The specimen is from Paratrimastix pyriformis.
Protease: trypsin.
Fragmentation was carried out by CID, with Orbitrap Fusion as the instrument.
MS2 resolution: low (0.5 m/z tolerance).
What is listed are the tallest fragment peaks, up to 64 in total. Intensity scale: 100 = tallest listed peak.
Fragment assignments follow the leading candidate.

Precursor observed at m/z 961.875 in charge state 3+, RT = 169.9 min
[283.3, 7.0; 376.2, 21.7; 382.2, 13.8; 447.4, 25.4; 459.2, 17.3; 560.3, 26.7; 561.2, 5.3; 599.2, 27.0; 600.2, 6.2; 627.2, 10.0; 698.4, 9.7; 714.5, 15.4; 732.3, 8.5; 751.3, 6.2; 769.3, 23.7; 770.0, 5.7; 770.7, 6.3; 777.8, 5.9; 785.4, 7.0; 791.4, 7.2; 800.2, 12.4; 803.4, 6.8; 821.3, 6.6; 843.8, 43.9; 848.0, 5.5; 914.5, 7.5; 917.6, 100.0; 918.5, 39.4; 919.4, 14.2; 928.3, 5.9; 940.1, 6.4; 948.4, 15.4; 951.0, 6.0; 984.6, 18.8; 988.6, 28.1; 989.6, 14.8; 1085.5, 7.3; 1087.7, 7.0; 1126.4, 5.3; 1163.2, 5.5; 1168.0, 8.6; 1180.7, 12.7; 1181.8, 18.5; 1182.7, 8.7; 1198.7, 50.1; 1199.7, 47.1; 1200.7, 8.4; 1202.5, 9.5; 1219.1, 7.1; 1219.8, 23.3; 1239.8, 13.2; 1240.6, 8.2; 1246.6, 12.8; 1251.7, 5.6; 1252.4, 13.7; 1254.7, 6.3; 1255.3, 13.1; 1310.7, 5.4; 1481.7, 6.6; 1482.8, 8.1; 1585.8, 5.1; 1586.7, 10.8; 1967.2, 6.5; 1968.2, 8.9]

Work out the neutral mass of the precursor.
Mass (neutral) 2882.603 Da, computed as (m/z − 1.00728) × 3.

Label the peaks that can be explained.
b3 283.3
y1 376.2
b4 382.2
y2 447.4
y6 2+ 459.2
y3 560.3
y3 M+1 561.2
b14-H2O 2+ 732.3
y12 2+ 751.3
b8 821.3
y14 2+ 843.8
y6 917.6
y6 M+1 918.5
b18 2+ 948.4
y16 2+ 951.0
b9 984.6
y7 988.6
y7 M+1 989.6
b10 1085.5
y8 1087.7
b11-H2O 1180.7
b11 1198.7
b11 M+1 1199.7
y9 1202.5
b23 2+ 1219.1
y21 2+ 1251.7
b24 2+ 1254.7
b14 1481.7
b19 1967.2
b19 M+1 1968.2

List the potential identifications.
NPAVPLQTYTIPSVAEDVAPFLIAK[TMT6plex] - firm, 99%

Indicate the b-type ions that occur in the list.
b3, b4, b8, b9, b10, b11, b14, b18, b19, b23 and b24.